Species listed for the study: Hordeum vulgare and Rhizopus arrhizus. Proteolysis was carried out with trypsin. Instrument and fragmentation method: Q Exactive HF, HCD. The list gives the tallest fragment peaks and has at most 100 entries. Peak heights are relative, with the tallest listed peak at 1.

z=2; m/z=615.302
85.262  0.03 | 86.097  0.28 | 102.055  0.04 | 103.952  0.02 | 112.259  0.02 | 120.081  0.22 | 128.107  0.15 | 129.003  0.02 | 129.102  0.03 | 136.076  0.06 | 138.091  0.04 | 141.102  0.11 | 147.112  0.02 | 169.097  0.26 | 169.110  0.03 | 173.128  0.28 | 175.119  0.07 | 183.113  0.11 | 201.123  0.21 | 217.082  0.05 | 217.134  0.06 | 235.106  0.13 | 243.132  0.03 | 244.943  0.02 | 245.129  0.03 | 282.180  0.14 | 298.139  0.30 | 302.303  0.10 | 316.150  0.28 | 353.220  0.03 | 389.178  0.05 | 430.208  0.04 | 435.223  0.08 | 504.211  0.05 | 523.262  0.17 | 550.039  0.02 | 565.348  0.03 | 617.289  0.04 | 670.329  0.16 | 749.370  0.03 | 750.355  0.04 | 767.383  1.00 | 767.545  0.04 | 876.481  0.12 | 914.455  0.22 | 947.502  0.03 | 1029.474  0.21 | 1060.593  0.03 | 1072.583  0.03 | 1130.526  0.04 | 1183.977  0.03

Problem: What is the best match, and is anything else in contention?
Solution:
1. VTDFPFGGAYR: 99%

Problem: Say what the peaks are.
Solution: {"y1": 175.119, "y5": 523.262, "y6": 670.329, "y7": 767.383, "y8": 914.455, "y9": 1029.474, "y10": 1130.526, "b2": 201.123, "b3": 316.150, "y7-NH3": 750.355, "b2-H2O": 183.113, "b3-H2O": 298.139, "a2": 173.128, "internal TD": 217.082, "internal FP-CO": 217.134, "internal AY": 235.106, "internal FP": 245.129, "internal PFGGA": 430.208, "immonium F": 120.081, "immonium Y": 136.076}

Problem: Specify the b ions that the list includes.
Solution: b2 and b3.

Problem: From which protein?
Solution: Peptidase A1 domain-containing protein (G6F64_011099, A0A9P6X064, Rhizopus oryzae), residues 131 to 141 (shared; other genes: 1).

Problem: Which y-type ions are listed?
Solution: y1, y5, y6, y7, y8, y9 and y10.

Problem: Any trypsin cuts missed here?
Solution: There are none.